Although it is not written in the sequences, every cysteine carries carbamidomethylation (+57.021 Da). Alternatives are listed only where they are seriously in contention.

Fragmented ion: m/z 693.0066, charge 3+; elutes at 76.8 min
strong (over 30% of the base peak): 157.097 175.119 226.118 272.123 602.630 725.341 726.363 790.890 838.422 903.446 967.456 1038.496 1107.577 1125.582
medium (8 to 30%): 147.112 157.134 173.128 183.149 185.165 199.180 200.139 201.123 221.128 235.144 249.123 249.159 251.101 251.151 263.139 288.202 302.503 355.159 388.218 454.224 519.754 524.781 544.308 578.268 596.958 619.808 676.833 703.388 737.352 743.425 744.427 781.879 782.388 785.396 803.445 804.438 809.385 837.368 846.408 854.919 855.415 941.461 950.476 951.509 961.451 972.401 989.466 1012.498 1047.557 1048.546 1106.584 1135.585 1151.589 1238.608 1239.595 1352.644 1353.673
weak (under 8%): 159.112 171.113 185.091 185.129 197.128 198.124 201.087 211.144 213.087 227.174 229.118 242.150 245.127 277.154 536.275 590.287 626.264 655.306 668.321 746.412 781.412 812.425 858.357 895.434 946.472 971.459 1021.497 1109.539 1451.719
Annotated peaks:
ion	m/z
b2	157.097
internal IA-28	157.134
internal SI-28	173.128
y1	175.119
internal DP-28	185.091
internal IA	185.129
internal PQ-28	198.124
internal AE	201.087
internal SI	201.123
internal DP	213.087
internal PQ	226.118
internal EV	229.118
b3	272.123
internal PQE	355.159
y8^2	519.754
y4	578.268
y15^3	602.630
y10^2	619.808
internal PQEVNS	655.306
y11-17^2	668.321
y11^2	676.833
b7	725.341
y12^2	726.363
y13-18^2	781.879
y13-17^2	782.388
y13^2	790.890
y6	838.422
y14-17^2	846.408
y14^2	854.919
y14^2 13C	855.415
y15^2	903.446
y7	967.456
y17^2	989.466
b10-18	1021.497
y8	1038.496
y9	1151.589
y10	1238.608
b12	1239.595
b13	1352.644
y12	1451.719
Rank 1: VGDPQEVNSIAELFCKDR - 99%
PTMs: only the fixed ones | Monoisotopic mass: 2075.9946 Da | Precursor mass error: +1.6 ppm | Matched intensity: 58% | Backbone bonds with an ion: 15 of 17 | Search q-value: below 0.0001 | From protein: Fatty acid synthase (100121447, A0A7M7GC03) | Location: 325-342 | Observed mass: 2075.998 Da | Order taken from the database: C15-D17

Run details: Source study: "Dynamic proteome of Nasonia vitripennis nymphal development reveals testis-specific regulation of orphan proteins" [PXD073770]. The sample originates from Nasonia vitripennis. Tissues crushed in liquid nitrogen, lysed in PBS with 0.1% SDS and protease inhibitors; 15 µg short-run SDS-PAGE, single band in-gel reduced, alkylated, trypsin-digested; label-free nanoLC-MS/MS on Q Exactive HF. Proteolysis was carried out with trypsin. The mass spectrometer was Q Exactive HF.